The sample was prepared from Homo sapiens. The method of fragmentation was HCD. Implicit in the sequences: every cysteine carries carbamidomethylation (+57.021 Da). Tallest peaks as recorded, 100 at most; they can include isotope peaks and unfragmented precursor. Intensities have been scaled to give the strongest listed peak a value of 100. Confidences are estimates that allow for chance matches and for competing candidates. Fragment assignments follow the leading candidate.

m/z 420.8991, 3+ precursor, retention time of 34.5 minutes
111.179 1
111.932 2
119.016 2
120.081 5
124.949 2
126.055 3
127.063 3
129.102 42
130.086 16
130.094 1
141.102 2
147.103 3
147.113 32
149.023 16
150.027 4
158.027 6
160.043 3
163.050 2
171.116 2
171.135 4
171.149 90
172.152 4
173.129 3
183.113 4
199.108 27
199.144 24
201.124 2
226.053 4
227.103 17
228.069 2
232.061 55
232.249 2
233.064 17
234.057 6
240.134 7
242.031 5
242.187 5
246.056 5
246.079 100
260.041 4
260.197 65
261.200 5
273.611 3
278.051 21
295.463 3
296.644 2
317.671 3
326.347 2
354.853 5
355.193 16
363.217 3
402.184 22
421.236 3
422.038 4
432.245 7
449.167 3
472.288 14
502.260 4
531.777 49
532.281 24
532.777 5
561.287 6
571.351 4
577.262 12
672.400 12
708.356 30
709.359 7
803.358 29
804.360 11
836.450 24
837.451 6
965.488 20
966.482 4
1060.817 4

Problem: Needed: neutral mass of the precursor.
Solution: A neutral mass of 1259.675 Da follows from (m/z − 1.00728) × 3.

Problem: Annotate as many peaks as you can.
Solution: 147.113 y1 +K; 260.197 y2 +I; 432.245 y4 +GD; 561.287 y5 +E; 708.356 y6 +F; 836.450 y7 +K; 965.488 y8 +E; 531.777 y9^2 +P; 354.853 y9^3; 199.144 b2 +VV; 129.102 y1-H2O; 130.086 y1-NH3; 242.187 y2-H2O; 171.149 a2; 199.108 int PE-CO; 227.103 int PE; 449.167 int FEGD; 120.081 imm(F); 172.152 a2 M+1; 261.200 y2 M+1; 532.281 y9^2 M+1; 709.359 y6 M+1; 837.451 y7 M+1

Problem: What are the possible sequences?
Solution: VVPEKFEGDIK
ID confidence: 0.99